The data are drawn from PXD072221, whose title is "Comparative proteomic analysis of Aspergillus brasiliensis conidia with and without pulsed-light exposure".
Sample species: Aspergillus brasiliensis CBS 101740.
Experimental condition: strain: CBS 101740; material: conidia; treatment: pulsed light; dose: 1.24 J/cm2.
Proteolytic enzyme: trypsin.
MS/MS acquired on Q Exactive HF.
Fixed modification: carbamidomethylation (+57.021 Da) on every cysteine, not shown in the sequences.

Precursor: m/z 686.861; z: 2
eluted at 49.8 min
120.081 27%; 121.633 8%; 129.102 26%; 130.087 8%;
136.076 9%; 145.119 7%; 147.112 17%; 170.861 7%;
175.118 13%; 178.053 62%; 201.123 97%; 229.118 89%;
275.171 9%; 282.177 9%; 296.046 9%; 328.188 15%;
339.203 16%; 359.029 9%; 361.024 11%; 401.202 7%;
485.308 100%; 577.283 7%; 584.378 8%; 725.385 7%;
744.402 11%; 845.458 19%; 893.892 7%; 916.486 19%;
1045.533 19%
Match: DIVEATCVPLQK
Posterior probability: 0.99
Next best: n/a
Theoretical neutral mass: 1371.7068 Da; Matched intensity: 70%; Backbone bonds with an ion: 9 of 11; From protein: Rieske domain-containing protein (ASPBRDRAFT_43625, A0A1L9UKJ0); Measured neutral mass: 1371.707 Da; Residues the ladder does not order: D1-I2, P9-L10
Annotated peaks:
485.308 → y4
201.123 → a2
229.118 → b2
129.102 → y1-H2O
1045.533 → y9
916.486 → y8
845.458 → y7
147.112 → y1
339.203 → PLQ internal
328.188 → b3
744.402 → y6
275.171 → y2
130.087 → y1-NH3
584.378 → y5
401.202 → VEAT internal